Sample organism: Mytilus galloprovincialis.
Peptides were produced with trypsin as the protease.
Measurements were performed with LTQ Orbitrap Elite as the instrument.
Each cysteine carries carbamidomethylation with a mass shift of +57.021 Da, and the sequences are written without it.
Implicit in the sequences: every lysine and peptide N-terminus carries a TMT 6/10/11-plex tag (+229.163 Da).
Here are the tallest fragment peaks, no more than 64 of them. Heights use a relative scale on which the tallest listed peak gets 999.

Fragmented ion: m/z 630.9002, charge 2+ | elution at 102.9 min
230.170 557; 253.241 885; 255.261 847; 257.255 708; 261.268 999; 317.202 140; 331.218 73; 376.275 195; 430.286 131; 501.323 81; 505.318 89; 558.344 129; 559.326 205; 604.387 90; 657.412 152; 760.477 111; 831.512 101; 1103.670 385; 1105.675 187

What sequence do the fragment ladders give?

Precursor at m/z 630.9002 and 2+, hence neutral mass 1259.786 Da.

y series (read from the C-terminus; start 19.018, water plus a proton):
y1 376.275: +357.257 = K(+229.16)
y2 505.318: +129.043 = E
y3 604.387: +99.069 = V
y 760.477: +156.090 = maybe R, or G + V; order not shown
y 831.512: +71.035 = A
Delta mass, final y ion to intact peptide (MH+): 429.28 = maybe L/I + S, or T + V, after taking off the terminal +229.16; order not shown

b-ion series, N-terminus onward, starting at 1.007 (a proton):
b1 317.202: +316.195 = S with the terminal +229.16
b2 430.286: +113.084 = L/I
b3 501.323: +71.037 = A
b4 558.344: +57.021 = G
b5 657.412: +99.068 = V
(MH+ - H2O) less the final b ion: 585.37 = residues left unassigned

With a calculated mass of 1259.785 Da, SLAGVVEK is the matched peptide. These steps cannot tell L from I.

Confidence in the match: fairly high, 95%
Marked peaks: 376.28 = y1+, 505.32 = y2+, 604.39 = y3+, 760.48 = y5+, 831.51 = y6+, 317.20 = b1+, 430.29 = b2+, 501.32 = b3+, 558.34 = b4+, 657.41 = b5+, 230.17 = whole tag